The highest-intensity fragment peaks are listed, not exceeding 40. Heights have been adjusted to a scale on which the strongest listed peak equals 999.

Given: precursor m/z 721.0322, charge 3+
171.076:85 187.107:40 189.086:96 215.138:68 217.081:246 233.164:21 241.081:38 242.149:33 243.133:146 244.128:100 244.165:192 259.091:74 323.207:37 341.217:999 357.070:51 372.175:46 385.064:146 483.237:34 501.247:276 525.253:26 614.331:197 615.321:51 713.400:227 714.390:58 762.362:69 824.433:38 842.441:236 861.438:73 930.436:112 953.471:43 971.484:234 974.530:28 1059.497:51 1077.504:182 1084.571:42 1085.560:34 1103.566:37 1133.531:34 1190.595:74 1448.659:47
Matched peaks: {"y2 +PK": 244.165, "y3 +P": 341.217, "y4 +C[+57.0215]": 501.247, "y5 +L": 614.331, "y6 +V": 713.400, "y7 +E": 842.441, "y8 +E": 971.484, "y9 +L": 1084.571, "b2 +TD": 217.081, "b8": 930.436, "b9 +F": 1077.504, "b10 +L": 1190.595, "y3-H2O": 323.207, "y4-H2O": 483.237, "y7-H2O": 824.433, "y8-H2O": 953.471, "b9-H2O": 1059.497, "a2": 189.086, "internal IE-CO": 215.138, "internal EE-H2O": 241.081, "internal IE": 243.133, "internal N[+0.9840]K": 244.128, "internal EE": 259.091, "internal IEE": 372.175}
Rank 1: TDVN[+0.9840]KIEEFLEEVLC[+57.0215]PPK (prob. 99%)
Elemental formula: C96H153N21O33S
Monoisotopic mass: 2160.0660 Da
Precursor error: +4.0 ppm
Share of listed intensity explained: 82%

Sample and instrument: Source organism: Homo sapiens. Conditions of this sample: strain: HCA2-hTert; material: primary fibroblasts; genotype: ATG7 knockout; treatment: heavy SILAC labeling (13C6 Arg, 13C6 Lys); time: 2 days of labeling; medium: SILAC MEM with 15% dialyzed FBS; setting: confluent quiescent culture. The enzyme used for digestion was trypsin. Dissociation method: HCD.